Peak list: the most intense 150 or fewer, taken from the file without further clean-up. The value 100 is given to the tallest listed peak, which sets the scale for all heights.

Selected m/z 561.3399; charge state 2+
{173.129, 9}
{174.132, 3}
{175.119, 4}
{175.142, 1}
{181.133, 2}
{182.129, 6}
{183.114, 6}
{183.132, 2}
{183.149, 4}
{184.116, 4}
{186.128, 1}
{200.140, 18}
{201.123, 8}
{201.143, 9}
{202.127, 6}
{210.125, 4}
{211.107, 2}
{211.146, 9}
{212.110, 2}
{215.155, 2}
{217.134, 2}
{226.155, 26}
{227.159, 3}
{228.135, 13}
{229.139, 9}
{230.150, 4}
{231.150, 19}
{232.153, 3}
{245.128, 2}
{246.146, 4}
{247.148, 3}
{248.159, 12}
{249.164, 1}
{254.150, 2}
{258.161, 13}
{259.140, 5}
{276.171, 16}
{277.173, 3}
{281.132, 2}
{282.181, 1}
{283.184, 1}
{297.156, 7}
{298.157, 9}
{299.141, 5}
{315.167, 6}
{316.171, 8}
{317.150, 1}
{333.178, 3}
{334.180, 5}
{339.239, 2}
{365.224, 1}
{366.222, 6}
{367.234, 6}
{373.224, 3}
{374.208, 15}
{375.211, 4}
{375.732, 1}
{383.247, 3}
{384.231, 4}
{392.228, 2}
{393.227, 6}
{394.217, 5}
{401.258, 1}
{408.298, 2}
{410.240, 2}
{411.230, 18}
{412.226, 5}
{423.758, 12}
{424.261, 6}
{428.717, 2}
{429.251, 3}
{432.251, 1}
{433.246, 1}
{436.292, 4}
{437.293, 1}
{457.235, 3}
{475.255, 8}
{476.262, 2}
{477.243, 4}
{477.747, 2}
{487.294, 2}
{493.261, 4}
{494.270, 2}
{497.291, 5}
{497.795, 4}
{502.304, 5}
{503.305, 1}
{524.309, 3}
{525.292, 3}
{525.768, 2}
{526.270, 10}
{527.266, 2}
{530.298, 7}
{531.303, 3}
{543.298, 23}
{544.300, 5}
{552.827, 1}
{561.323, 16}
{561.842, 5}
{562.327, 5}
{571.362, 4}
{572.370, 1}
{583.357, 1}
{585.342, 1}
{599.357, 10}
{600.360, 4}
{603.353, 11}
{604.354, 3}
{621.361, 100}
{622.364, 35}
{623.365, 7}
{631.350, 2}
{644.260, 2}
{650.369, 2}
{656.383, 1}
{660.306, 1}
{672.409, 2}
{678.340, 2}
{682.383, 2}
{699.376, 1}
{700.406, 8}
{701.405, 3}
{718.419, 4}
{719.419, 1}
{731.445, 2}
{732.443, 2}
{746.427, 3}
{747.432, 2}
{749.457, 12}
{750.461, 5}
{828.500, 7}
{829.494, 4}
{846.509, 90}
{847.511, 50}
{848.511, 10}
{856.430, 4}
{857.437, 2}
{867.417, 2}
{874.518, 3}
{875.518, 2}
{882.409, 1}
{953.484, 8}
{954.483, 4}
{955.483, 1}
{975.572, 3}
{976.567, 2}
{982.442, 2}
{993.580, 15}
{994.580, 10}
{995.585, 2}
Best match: KFPKPLYTK (confidence 99%)
PTMs: none; Backbone bonds with an ion: 7 of 8; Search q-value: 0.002; Measured neutral mass: 1120.665 Da; Specificity: one end was not made by the enzyme
Fragment ions: 183.149 int(PL-28); 211.146 int(PL); 217.134 int(FP-28); 226.155 int(PK); 227.159 int(PK) isotope; 230.150 y_2-18; 245.128 int(FP); 248.159 y_2; 249.164 y_2 isotope; 258.161 b_2-18; 276.171 b_2; 277.173 b_2 isotope; 339.239 int(KPL); 373.224 b_3; 374.208 int(PLY); 375.211 int(PLY) isotope; 423.758 y_7^2; 424.261 y_7^2 isotope; 429.251 b_7-17^2; 436.292 int(PKPL); 437.293 int(PKPL) isotope; 475.255 int(PLYT); 476.262 int(PLYT) isotope; 497.291 y_8^2; 497.795 y_8^2 isotope; 502.304 int(KPLY); 503.305 int(KPLY) isotope; 524.309 y_4; 552.827 precursor-17^2; 599.357 int(PKPLY); 600.360 int(PKPLY) isotope; 603.353 y_5-18; 604.354 y_5-18 isotope; 621.361 y_5; 622.364 y_5 isotope; 623.365 y_5 2nd isotope; 700.406 int(PKPLYT); 701.405 int(PKPLYT) isotope; 731.445 y_6-18; 732.443 y_6-18 isotope; 749.457 y_6; 750.461 y_6 isotope; 828.500 y_7-18; 846.509 y_7; 847.511 y_7 isotope; 848.511 y_7 2nd isotope; 874.518 b_7; 875.518 b_7 isotope; 975.572 b_8; 976.567 b_8 isotope; 993.580 y_8; 994.580 y_8 isotope; 995.585 y_8 2nd isotope

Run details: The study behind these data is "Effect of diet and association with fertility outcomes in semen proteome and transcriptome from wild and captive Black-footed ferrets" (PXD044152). Organism of origin: Mustela nigripes. Semen pellets lysed in RIPA buffer with protease/phosphatase inhibitors; S-Trap tryptic digestion; C18 nanoLC (60 min) on Orbitrap Exploris 480, data-dependent top-30 HCD acquisition; label-free quantification with MSFragger/IonQuant. Experimental condition: material: semen (pooled by diet group); method: C18 nanoLC 60 min, Orbitrap Exploris 480, data-dependent acquisition. The protease used was trypsin.